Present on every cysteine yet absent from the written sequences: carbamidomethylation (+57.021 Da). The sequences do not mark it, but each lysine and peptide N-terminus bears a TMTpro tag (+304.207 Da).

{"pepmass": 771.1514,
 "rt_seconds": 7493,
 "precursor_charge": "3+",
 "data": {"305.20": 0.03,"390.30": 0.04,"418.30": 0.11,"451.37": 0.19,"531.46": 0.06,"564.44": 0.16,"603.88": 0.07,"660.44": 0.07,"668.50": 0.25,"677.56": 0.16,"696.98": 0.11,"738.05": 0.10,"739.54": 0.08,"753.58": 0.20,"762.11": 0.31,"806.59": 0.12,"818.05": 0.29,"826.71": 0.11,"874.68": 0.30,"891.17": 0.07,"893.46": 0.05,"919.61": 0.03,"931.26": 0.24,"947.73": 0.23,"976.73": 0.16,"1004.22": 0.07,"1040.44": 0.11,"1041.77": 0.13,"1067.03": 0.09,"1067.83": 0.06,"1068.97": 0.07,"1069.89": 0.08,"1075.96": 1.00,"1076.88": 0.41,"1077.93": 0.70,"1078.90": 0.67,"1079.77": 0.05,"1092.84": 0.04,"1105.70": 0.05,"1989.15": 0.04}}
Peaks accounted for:
390.30	a1
418.30	b1
451.37	y1
531.46	b2
564.44	y2
603.88	b5^2+
660.44	b3
668.50	b6^2+
677.56	y3
696.98	b7^2+
753.58	b8^2+
806.59	y4
826.71	y9^2+
874.68	b10^2+
891.17	y10^2+
919.61	y5
931.26	b11^2+
947.73	y11^2+
976.73	y6
1105.70	y7
ID: ILENKEGLELLK (99%)
Chemical formula: C87[13C]21H186N18[15N]6O29
Monoisotopic mass: 2310.4344 Da
Precursor mass error: -0.9 ppm
Matched intensity: 38%
Source protein: Alpha-enolase (ENO1, P06733)
Measured neutral mass: 2310.432 Da
Order not shown by the fragments: N4-K5

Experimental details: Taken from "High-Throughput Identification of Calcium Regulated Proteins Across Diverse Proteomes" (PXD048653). Species of origin: Homo sapiens. Proteome integral solubility alteration (PISA) thermal stability assays were used to find proteins whose thermostability changes with calcium, across human cell lysate, yeast lysate and mouse mitochondria. In these runs, HEK293T lysates treated with EGTA, calcium, magnesium or calcium plus magnesium were heated over a 42-62 °C gradient, and the soluble fractions were TMTpro-multiplexed and fractionated. Sample conditions: strain: HEK293T; material: cell lysate, soluble fraction after heating; treatment: thermal gradient 42-62 °C (PISA); fraction: 2. Peptides were generated by digestion with trypsin. The peptide ions were fragmented by CID; the mass spectrometer was Orbitrap Eclipse. Fragment tolerance: 0.5 m/z.